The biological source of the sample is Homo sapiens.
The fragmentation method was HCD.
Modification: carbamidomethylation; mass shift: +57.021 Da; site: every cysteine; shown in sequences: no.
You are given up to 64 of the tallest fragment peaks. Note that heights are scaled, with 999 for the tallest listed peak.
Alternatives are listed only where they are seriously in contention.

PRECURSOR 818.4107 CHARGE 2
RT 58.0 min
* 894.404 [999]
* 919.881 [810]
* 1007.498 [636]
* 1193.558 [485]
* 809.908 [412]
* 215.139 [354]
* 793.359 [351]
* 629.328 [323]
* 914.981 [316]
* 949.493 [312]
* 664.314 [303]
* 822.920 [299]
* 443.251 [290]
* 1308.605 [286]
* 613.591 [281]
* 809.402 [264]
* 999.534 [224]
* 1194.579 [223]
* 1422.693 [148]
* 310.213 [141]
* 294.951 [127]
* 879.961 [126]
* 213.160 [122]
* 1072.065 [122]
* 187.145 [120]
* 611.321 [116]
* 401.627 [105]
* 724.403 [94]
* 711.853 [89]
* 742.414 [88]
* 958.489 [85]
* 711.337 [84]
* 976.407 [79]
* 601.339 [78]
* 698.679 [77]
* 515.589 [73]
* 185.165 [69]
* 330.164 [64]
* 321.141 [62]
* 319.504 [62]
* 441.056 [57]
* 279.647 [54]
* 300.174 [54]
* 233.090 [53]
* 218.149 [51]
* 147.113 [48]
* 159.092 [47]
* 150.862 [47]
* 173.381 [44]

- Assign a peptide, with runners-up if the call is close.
  LTLDWLTETSEEAK 99%

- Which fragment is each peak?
  147.113 -> y1; 159.092 -> imm W; 187.145 -> a2; 215.139 -> b2; 218.149 -> y2; 310.213 -> b3-H2O; 330.164 -> y3-NH3; 443.251 -> b4; 601.339 -> a5; 611.321 -> b5-H2O; 629.328 -> b5; 664.314 -> y6; 711.337 -> y12++; 724.403 -> b6-H2O; 742.414 -> b6; 793.359 -> y7; 809.402 -> precursor-H2O++; 809.908 -> precursor-NH3++; 894.404 -> y8; 1007.498 -> y9; 1193.558 -> y10; 1308.605 -> y11

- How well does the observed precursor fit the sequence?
  The calculated m/z comes out at 818.4092, for an error of +1.8 ppm.